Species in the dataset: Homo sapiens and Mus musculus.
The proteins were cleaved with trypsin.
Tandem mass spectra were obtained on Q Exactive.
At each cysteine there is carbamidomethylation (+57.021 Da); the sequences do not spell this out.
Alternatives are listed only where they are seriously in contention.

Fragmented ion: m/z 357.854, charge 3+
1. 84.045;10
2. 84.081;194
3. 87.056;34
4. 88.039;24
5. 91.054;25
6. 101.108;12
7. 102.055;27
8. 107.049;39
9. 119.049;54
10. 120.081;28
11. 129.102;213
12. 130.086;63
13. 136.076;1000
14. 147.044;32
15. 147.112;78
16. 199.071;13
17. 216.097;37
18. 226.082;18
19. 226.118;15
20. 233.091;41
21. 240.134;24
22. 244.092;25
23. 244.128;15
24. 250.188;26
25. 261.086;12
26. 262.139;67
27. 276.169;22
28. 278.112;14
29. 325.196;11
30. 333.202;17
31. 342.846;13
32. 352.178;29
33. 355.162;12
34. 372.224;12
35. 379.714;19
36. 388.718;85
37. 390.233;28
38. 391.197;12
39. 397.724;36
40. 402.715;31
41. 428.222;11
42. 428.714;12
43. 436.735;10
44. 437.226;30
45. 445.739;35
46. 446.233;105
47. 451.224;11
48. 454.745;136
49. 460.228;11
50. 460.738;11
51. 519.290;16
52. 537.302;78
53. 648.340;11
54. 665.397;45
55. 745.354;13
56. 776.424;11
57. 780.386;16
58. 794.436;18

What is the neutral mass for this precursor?
Taking the proton mass 1.00728 off the m/z and then multiplying by 3 gives 1070.540 Da.

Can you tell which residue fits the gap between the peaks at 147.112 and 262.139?
The gap amounts to 115.027; the matching residue is aspartate (D) at residue mass 115.027.

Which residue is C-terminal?
It is lysine (K).

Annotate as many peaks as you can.
147.112 y1 +K | 262.139 y2 +D | 390.233 y3 +K | 537.302 y4 +F | 665.397 y5 +K | 333.202 y5++ | 794.436 y6 +E | 397.724 y6++ | 454.745 y7++ +N | 278.112 b2 +YN | 129.102 y1-H2O | 130.086 y1-NH3 | 244.128 y2-H2O | 372.224 y3-H2O | 519.290 y4-H2O | 776.424 y6-H2O | 388.718 y6-H2O++ | 445.739 y7-H2O++ | 446.233 y7-NH3++ | 261.086 b2-NH3 | 352.178 precursor-NH3+++ | 216.097 int. NE-CO | 226.082 int. NE-H2O | 244.092 int. NE | 276.169 int. KF | 391.197 int. FKD | 84.045 imm E-H2O | 84.081 imm K-NH3 | 87.056 imm N | 88.039 imm D | 101.108 imm K | 102.055 imm E | 120.081 imm F | 136.076 imm Y

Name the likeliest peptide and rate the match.
YNEKFKDK
Estimated probability: 99%